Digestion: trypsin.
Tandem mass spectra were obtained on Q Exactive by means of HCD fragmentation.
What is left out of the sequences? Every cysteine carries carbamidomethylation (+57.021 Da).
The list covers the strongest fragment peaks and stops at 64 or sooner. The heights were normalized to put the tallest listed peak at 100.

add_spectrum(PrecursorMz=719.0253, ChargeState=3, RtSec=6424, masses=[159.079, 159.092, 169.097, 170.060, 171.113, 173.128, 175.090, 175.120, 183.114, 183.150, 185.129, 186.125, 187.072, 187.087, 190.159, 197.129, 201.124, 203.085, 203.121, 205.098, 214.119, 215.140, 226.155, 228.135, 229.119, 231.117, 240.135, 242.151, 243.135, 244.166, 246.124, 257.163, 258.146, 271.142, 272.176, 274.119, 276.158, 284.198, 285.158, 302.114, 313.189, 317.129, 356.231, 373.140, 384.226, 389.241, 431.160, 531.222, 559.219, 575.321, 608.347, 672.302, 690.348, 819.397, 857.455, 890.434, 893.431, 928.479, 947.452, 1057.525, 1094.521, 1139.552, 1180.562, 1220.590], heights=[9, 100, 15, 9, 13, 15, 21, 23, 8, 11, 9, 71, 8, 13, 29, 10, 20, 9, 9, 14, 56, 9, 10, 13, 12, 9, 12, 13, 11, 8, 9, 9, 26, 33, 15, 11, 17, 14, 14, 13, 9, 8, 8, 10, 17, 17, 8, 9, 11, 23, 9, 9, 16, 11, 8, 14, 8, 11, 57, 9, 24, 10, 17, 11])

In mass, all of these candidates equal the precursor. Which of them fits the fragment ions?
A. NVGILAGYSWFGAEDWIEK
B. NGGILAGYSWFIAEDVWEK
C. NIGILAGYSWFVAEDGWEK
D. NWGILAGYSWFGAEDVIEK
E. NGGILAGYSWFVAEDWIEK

A: NVGILAGYSWFGAEDWIEK.

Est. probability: 99%
Peak labels: {"y2": 276.158, "y3": 389.241, "y4": 575.321, "y5": 690.348, "y6": 819.397, "y7": 890.434, "y8": 947.452, "y9": 1094.521, "b2": 214.119, "b3": 271.142, "b4": 384.226, "y2-H2O": 258.146, "b7-NH3": 608.347, "b9-H2O": 857.455, "a2": 186.125, "a4": 356.231, "internal GI": 171.113, "internal LA": 185.129, "internal FG": 205.098, "internal IE-CO": 215.140, "internal LAG": 242.151, "internal IE": 243.135, "internal SW-CO": 246.124, "internal SW": 274.119, "internal GIL": 284.198, "internal DW": 302.114, "internal GAED": 373.140, "internal EDW": 431.160, "W immonium": 159.092}